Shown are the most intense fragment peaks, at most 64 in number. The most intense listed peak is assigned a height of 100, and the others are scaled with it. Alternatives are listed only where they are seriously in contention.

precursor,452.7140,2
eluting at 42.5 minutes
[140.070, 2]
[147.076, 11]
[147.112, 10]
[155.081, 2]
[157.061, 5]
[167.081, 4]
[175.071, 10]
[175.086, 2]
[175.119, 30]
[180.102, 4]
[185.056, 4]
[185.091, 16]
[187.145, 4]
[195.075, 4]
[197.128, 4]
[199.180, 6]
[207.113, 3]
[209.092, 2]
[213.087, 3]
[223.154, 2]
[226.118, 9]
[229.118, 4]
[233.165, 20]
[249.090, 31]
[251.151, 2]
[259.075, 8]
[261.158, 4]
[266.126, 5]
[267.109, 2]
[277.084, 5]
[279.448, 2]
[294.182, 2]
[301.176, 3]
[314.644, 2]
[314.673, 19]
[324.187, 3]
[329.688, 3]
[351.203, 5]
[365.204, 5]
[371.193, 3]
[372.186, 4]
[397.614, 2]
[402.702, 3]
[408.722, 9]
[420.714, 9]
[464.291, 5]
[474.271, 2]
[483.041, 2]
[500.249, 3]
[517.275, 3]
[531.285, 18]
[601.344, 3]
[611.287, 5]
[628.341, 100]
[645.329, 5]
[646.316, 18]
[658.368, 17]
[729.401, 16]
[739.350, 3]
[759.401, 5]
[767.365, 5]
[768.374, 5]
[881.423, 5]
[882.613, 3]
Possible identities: {"M[Oxidation]EPGALDR": "fairly confident, 95%"}
Theoretical neutral mass: 903.4120 Da
Intensity explained: 47%
Protein: DUF4340 domain-containing protein (Bd1026, Q6MP40)
Protein's organism: Bdellovibrio bacteriovorus
Residues the ladder does not order: M1-E2, A5-D7
Marked peaks:
[140.070, 2] "unknown"
[147.076, 11] "unknown"
[147.112, 10] "unknown"
[155.081, 2] "internal PG"
[157.061, 5] "unknown"
[167.081, 4] "unknown"
[175.071, 10] "unknown"
[175.086, 2] "unknown"
[175.119, 30] "y1"
[180.102, 4] "unknown"
[185.056, 4] "unknown"
[185.091, 16] "unknown"
[187.145, 4] "unknown"
[195.075, 4] "unknown"
[197.128, 4] "unknown"
[199.180, 6] "unknown"
[207.113, 3] "unknown"
[209.092, 2] "unknown"
[213.087, 3] "b2-CH4SO"
[223.154, 2] "unknown"
[226.118, 9] "internal PGA"
[229.118, 4] "internal LD"
[233.165, 20] "unknown"
[249.090, 31] "a2"
[251.151, 2] "unknown"
[259.075, 8] "b2-H2O"
[261.158, 4] "unknown"
[266.126, 5] "unknown"
[267.109, 2] "unknown"
[277.084, 5] "b2"
[279.448, 2] "unknown"
[294.182, 2] "unknown"
[301.176, 3] "unknown"
[314.644, 2] "unknown"
[314.673, 19] "y6++"
[324.187, 3] "unknown"
[329.688, 3] "unknown"
[351.203, 5] "unknown"
[365.204, 5] "unknown"
[371.193, 3] "unknown"
[372.186, 4] "unknown"
[397.614, 2] "unknown"
[402.702, 3] "unknown"
[408.722, 9] "unknown"
[420.714, 9] "p-CH4SO++"
[464.291, 5] "unknown"
[474.271, 2] "y4"
[483.041, 2] "unknown"
[500.249, 3] "unknown"
[517.275, 3] "unknown"
[531.285, 18] "y5"
[601.344, 3] "unknown"
[611.287, 5] "unknown"
[628.341, 100] "y6"
[645.329, 5] "unknown"
[646.316, 18] "unknown"
[658.368, 17] "unknown"
[729.401, 16] "unknown"
[739.350, 3] "unknown"
[759.401, 5] "unknown"
[767.365, 5] "unknown"
[768.374, 5] "unknown"
[881.423, 5] "unknown"
[882.613, 3] "unknown"

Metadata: Conditions of this sample: organism: Bdellovibrio bacteriovorus; material: cells; extract: whole cell extract; method: Q Exactive, HCD, 120 min gradient. Digestion of the proteins employed trypsin. Fragmentation was done with HCD.